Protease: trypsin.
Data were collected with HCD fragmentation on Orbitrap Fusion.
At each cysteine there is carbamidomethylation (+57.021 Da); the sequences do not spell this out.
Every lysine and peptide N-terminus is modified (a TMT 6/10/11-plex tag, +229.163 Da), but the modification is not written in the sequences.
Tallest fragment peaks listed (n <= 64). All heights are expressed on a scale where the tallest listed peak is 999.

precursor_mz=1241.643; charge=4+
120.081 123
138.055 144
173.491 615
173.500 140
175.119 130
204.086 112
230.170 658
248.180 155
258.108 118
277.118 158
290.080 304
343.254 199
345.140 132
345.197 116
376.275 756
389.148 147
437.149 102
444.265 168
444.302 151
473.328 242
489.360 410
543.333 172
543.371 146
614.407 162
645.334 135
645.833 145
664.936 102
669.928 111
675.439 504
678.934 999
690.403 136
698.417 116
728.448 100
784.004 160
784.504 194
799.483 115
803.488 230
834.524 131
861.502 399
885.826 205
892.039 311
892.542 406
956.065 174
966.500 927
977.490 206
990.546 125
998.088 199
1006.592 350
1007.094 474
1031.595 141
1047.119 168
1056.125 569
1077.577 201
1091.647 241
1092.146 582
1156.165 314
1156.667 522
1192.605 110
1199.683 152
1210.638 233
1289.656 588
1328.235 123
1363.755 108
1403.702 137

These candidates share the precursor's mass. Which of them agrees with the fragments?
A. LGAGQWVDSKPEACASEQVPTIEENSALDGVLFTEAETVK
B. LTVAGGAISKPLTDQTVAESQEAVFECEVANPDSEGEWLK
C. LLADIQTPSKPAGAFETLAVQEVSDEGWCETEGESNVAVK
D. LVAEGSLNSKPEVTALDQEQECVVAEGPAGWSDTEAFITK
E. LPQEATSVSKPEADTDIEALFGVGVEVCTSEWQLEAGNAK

The answer is LTVAGGAISKPLTDQTVAESQEAVFECEVANPDSEGEWLK, option B. b and y ions matched in the spectrum: 2 for A, 28 for B, 4 for C, 4 for D and 2 for E.

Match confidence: 0.99
Ion assignments:
376.275	y1
489.360	y2
675.439	y3
861.502	y5
990.546	y6
1077.577	y7
1192.605	y8
1289.656	y9
645.334	y9^2
1403.702	y10
343.254	b1
444.302	b2
543.371	b3
614.407	b4
728.448	b6
799.483	b7
678.934	b10^2
784.004	b12^2
834.524	b13^2
892.039	b14^2
956.065	b15^2
1006.592	b16^2
1056.125	b17^2
1091.647	b18^2
1156.165	b19^2
1199.683	b20^2
1328.235	b22^2
1363.755	b23^2
669.928	b10-18^2
998.088	b16-17^2
1047.119	b17-18^2
258.108	int(QE)
277.118	int(FE)
290.080	int(EC)
345.140	int(TDQ)
389.148	int(CEV)
437.149	int(FEC)
120.081	F immonium
230.170	intact tag
645.833	y9^2 13C
784.504	b12^2 13C
892.542	b14^2 13C
1007.094	b16^2 13C
1092.146	b18^2 13C
1156.667	b19^2 13C